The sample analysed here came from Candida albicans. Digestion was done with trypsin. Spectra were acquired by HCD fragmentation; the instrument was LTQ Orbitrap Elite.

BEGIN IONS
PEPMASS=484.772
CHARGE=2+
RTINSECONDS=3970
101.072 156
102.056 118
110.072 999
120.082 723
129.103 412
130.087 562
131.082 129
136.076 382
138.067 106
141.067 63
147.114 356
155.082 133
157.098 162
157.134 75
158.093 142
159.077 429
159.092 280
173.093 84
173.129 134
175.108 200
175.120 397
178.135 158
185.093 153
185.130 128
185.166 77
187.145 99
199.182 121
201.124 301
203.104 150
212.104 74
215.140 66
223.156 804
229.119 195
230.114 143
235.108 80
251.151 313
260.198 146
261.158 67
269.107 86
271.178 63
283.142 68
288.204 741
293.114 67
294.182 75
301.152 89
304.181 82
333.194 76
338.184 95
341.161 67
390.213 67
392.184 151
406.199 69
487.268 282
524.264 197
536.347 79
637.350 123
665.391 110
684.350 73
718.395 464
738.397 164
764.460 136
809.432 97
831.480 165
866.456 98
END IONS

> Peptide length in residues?
Residues: 8.

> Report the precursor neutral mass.
Take the m/z, subtract 1.00728, multiply what remains by 2, and you get 967.529 Da.

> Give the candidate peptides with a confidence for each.
HIAIMDLR
Estimated confidence: 0.98

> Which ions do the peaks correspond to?
  110.072 immonium H
  158.093 y1-NH3
  175.120 y1
  223.156 a2
  251.151 b2
  271.178 y2-NH3
  288.204 y2
  304.181 b3-H2O
  718.395 y6
  831.480 y7

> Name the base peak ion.
That's immonium H at m/z 110.072, in other words the immonium ion of histidine.

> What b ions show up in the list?
b2.